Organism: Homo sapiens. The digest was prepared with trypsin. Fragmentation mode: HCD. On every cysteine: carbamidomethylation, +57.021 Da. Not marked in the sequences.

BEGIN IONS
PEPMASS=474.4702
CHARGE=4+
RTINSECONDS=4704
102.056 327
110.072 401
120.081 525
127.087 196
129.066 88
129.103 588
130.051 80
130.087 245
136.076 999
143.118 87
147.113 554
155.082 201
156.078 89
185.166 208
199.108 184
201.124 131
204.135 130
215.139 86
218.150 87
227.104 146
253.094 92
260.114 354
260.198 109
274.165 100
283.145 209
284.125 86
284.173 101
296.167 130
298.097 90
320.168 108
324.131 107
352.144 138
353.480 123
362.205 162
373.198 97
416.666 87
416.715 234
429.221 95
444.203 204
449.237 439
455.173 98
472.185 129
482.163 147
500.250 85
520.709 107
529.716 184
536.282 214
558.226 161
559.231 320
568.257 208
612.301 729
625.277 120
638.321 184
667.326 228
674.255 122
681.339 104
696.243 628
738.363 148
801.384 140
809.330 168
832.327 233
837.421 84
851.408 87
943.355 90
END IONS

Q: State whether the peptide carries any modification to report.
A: Yes. To report: deamidation on N14.

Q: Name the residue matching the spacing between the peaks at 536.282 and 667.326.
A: The two peaks differ by 131.044; this matches methionine (M), residue mass 131.040.

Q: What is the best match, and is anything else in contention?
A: VLDHAMIGPEGTDN[+0.9840]CHK
Confidence: confident, 99%

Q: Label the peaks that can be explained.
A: immonium E (102.06), immonium H (110.07), y(1)-H2O (129.10), y(1)-NH3 (130.09), y(1) (147.11), a(2) (185.17), GPE internal (284.13), y(2) (284.17), DHA internal (324.13), y(9)^3+ (353.48), y(7)^2+ (416.67), y(3) (444.20), DHAM internal (455.17), y(8)-H2O^2+ (472.19), y(9)-H2O^2+ (520.71), y(9)^2+ (529.72), b(5) (536.28), y(10)^2+ (558.23), y(4) (559.23), b(6) (667.33), y(5) (674.26), y(7) (832.33), b(8) (837.42), y(8)-H2O (943.36)

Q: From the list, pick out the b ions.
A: b5, b6 and b8.